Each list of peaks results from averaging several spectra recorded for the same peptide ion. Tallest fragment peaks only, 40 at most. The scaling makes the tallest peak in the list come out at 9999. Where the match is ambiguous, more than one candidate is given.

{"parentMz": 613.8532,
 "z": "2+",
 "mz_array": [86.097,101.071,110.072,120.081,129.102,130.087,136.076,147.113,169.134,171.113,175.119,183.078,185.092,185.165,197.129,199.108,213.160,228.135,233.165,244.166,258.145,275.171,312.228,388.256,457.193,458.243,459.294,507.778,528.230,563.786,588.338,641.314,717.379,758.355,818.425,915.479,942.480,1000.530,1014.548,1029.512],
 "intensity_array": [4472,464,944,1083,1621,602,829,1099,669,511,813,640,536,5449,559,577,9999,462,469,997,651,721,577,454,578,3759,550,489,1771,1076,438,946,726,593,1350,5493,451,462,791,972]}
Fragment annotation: 86.097 is imm L/I, 101.071 is imm Q, 129.102 is y1-H2O, 130.087 is y1-NH3, 147.113 is y1, 169.134 is internal VP-CO, 171.113 is internal PT-CO, 185.165 is a2, 197.129 is internal VP, 199.108 is internal PT, 213.160 is b2, 258.145 is y2-NH3, 275.171 is y2, 312.228 is b3, 388.256 is y3, 457.193 is internal PTQ[Deamidated]E, 458.243 is y8^2+, 459.294 is y4, 507.778 is y9^2+, 528.230 is internal PTQ[Deamidated]EA, 588.338 is y5, 641.314 is internal PTQ[Deamidated]EAI, 717.379 is y6, 818.425 is y7, 915.479 is y8, 1014.548 is y9
Possible identities: {"VLVPTQ[Deamidated]EAIQK": "99%"}
Elemental formula: C55H95N13O18 | Calculated monoisotopic mass: 1225.6918 Da | Matched intensity: 81% | From protein: Isocitrate lyase (aceA, P0A9G6) | Residues: 202-212 | Species: Escherichia coli | Order not shown by the fragments: V1-L2

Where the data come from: Sampled organism(s): Escherichia coli. Spectra were acquired by HCD fragmentation.